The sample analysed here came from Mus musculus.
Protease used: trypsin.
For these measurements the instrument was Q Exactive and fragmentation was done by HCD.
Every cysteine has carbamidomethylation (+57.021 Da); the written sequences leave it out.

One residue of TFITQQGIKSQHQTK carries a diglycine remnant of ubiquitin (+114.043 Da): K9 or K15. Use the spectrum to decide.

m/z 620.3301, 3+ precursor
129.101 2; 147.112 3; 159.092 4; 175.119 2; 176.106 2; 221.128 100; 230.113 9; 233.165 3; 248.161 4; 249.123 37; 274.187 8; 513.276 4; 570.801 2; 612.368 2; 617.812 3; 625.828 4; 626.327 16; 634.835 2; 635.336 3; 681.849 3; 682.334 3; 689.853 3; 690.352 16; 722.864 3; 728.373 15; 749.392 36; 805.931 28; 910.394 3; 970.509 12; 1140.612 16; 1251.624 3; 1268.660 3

y2 at 248.161, y4 at 513.276 and y6 at 728.373 will fit K9 but will not fit K15. Position of the modification: K9. Written out: TFITQQGIK[GG]SQHQTK.

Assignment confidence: near certain, 99%
Ions assigned:
221.13 a2
249.12 b2
749.39 y12(2+)
805.93 y13(2+)
626.33 y10-17(2+)
1140.61 y9
690.35 y11-17(2+)
728.37 y6
970.51 y7
230.11 int(TQ)
513.28 y4
248.16 y2
625.83 y10-18(2+)
147.11 y1
1268.66 y10
635.34 y10(2+) 13C
689.85 y11-18(2+)
1251.62 y10-17
570.80 y9(2+)
634.84 y10(2+)
129.10 y1-18